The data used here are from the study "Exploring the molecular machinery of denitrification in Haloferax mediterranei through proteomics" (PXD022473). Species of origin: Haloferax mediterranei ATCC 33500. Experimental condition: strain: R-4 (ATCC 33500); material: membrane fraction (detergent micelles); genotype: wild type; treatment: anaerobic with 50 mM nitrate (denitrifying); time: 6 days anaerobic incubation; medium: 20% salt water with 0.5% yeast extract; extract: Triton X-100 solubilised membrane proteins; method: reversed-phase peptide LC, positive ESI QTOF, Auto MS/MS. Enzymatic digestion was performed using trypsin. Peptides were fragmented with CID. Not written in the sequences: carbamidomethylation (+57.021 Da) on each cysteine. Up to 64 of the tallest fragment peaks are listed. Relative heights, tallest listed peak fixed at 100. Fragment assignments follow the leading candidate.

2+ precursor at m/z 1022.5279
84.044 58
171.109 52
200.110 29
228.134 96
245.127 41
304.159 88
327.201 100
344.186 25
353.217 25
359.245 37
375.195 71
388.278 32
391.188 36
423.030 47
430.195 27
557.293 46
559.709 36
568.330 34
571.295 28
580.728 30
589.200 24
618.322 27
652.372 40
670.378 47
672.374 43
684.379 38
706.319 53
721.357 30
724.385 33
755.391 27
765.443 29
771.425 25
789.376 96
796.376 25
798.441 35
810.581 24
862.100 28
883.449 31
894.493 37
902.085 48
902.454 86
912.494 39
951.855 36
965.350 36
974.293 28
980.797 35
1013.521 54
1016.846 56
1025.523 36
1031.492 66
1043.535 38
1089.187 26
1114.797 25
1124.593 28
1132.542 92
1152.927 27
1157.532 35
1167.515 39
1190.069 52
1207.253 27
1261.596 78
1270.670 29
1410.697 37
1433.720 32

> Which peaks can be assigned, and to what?
  304.159 y2 +ER
  375.195 y3 +A
  789.376 y7
  902.454 y8 +L
  1031.492 y9 +E
  1132.542 y10 +T
  1261.596 y11 +E
  228.134 b3 +GVA
  327.201 b4 +V
  557.293 b6 +TE
  670.378 b7 +L
  912.494 b9 +LE
  652.372 b7-H2O
  765.443 b8-H2O
  894.493 b9-H2O
  1124.593 b11-H2O
  1013.521 prec-H2O^2
  84.044 E-H2O immonium

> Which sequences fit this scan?
- GVAVTELLETELGDELAER	very strong

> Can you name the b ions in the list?
b3, b4, b6, b7 and b9.

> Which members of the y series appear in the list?
y2, y3, y7, y8, y9, y10 and y11.

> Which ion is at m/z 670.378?
That peak, m/z 670.378, is b7: the first 7 residues (GVAVTEL), charge 1+.